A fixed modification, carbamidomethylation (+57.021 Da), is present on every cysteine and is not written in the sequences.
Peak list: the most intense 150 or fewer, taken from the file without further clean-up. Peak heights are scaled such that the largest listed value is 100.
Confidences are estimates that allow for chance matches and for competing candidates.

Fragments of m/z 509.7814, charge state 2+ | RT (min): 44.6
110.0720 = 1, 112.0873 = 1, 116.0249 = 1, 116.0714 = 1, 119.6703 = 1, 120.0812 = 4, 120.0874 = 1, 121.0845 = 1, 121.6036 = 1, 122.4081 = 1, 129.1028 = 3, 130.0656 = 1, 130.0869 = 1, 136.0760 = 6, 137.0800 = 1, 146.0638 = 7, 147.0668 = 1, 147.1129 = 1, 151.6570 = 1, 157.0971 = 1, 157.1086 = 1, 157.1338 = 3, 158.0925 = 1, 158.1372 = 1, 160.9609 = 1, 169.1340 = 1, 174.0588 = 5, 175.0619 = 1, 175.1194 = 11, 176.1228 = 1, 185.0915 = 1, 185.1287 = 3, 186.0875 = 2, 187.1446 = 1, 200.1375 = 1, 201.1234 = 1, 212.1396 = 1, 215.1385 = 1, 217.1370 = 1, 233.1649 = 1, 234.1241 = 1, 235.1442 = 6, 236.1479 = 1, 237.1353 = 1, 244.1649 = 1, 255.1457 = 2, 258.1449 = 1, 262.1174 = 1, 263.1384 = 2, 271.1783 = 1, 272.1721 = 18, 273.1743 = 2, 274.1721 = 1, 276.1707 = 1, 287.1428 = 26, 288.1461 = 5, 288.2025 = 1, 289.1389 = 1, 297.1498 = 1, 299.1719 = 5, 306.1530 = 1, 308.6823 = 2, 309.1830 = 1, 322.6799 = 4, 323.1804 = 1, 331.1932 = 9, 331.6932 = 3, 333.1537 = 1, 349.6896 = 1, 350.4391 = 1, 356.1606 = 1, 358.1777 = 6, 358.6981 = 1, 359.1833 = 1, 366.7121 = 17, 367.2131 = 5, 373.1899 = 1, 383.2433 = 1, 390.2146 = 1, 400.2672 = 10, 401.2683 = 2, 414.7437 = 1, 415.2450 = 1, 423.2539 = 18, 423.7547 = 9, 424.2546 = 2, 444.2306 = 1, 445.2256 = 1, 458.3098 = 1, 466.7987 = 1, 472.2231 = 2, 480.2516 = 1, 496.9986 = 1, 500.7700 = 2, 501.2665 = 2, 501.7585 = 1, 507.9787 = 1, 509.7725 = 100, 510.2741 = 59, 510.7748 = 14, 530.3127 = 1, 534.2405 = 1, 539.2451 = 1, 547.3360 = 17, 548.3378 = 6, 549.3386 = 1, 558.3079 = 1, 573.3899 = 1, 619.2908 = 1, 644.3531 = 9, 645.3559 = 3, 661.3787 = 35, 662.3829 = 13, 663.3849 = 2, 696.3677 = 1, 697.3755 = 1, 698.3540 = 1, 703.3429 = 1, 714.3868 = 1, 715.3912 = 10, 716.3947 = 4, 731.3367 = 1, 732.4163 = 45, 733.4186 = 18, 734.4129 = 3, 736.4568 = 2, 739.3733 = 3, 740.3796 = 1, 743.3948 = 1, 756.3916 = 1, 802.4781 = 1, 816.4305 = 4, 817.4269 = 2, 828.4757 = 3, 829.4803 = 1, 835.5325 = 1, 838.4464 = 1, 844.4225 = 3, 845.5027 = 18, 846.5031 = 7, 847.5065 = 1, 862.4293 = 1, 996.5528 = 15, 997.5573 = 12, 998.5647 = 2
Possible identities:
1. [Acetyl]-MLANFKPR 0.99
Elemental formula: C46H75N13O11S
Calculated monoisotopic mass: 1017.5430 Da
Precursor mass error: +5.2 ppm
Matched intensity: 59%
Protein match: Gigaxonin (GAN, Q9H2C0)
Fragment matches: 175.1194 (y1) | 272.1721 (y2) | 400.2672 (y3) | 547.3360 (y4) | 274.1721 (y4^2) | 661.3787 (y5) | 331.1932 (y5^2) | 732.4163 (y6) | 366.7121 (y6^2) | 845.5027 (y7) | 423.2539 (y7^2) | 174.0588 (b1) | 287.1428 (b2) | 358.1777 (b3) | 472.2231 (b4) | 619.2908 (b5) | 157.1086 (y1-H2O) | 158.0925 (y1-NH3) | 255.1457 (y2-NH3) | 383.2433 (y3-NH3) | 530.3127 (y4-NH3) | 644.3531 (y5-NH3) | 322.6799 (y5-NH3^2) | 715.3912 (y6-NH3) | 828.4757 (y7-NH3) | 414.7437 (y7-NH3^2) | 146.0638 (a1) | 444.2306 (a4) | 500.7700 (p-H2O^2) | 501.2665 (p-NH3^2) | 157.1338 (internal-LA-CO) | 185.1287 (internal-LA) | 186.0875 (internal-AN) | 234.1241 (internal-NF-CO) | 262.1174 (internal-NF) | 276.1707 (internal-FK) | 299.1719 (internal-LAN) | 333.1537 (internal-ANF) | 390.2146 (internal-NFK) | 112.0873 (R-NH3 immonium) | 120.0812 (F immonium) | 121.0845 (F immonium M+1) | 147.0668 (a1 M+1) | 158.1372 (internal-LA-CO M+1) | 175.0619 (b1 M+1) | 176.1228 (y1 M+1) | 273.1743 (y2 M+1) | 288.1461 (b2 M+1) | 323.1804 (y5-NH3^2 M+1) | 331.6932 (y5^2 M+1) | 359.1833 (b3 M+1) | 367.2131 (y6^2 M+1) | 401.2683 (y3 M+1) | 415.2450 (y7-NH3^2 M+1) | 423.7547 (y7^2 M+1) | 424.2546 (y7^2 M+2) | 548.3378 (y4 M+1) | 549.3386 (y4 M+2) | 645.3559 (y5-NH3 M+1) | 662.3829 (y5 M+1) | 663.3849 (y5 M+2) | 716.3947 (y6-NH3 M+1) | 733.4186 (y6 M+1) | 829.4803 (y7-NH3 M+1) | 846.5031 (y7 M+1) | 847.5065 (y7 M+2)

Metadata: The sample was sourced from Homo sapiens. Fragmented using HCD.